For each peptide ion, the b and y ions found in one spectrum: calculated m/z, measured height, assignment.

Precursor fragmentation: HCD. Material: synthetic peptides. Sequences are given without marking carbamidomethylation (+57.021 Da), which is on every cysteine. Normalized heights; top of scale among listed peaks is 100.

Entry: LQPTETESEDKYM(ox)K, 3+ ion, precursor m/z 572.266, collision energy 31
147.113 4 y1
242.150 40 b2
294.148 5 y2
350.670 1 y5^2
457.212 4 y3
458.708 2 y7^2
523.229 2 y8^2
573.753 4 y9^2
585.307 6 y4
638.274 7 y10^2
688.798 13 y11^2
700.333 4 y5
737.324 100 y12^2
799.383 1 b7
829.376 2 y6
916.408 8 y7
1045.451 4 y8
1146.498 6 y9
1275.541 5 y10
1376.589 2 y11

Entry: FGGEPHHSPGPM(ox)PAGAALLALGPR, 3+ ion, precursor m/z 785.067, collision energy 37
175.119 2 y1
205.097 13 b2
262.119 17 b3
272.172 4 y2
329.193 9 y3
391.161 9 b4
425.186 7 b8^2
442.277 6 y4
473.712 1 b9^2
488.214 4 b5
502.223 19 b10^2
513.314 16 y5
550.749 16 b11^2
553.838 5 y12^2
624.267 16 b12^2
625.273 12 b6
626.398 19 y6
675.882 1 y14^2
708.312 1 b14^2
736.822 2 b15^2
739.482 18 y7
752.919 3 y16^2
762.332 14 b7
772.341 2 b16^2
807.860 1 b17^2
810.520 24 y8
849.364 25 b8
881.557 15 y9
933.494 1 y19^2
938.578 66 y10
946.417 2 b9
1003.438 25 b10
1009.615 22 y11
1100.491 2 b11
1106.668 100 y12
1247.526 4 b12
1253.703 1 y13

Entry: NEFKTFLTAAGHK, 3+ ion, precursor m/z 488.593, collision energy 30
147.113 49 y1
244.093 28 b2
284.172 9 y2
292.661 26 y6^2
341.193 16 y3
391.161 7 b3
412.230 46 y4
483.267 71 y5
537.309 16 y10^2
584.315 100 y6
610.843 29 y11^2
620.304 8 b5
675.364 18 y12^2
697.399 16 y7
767.372 18 b6
844.468 10 y8
945.515 21 y9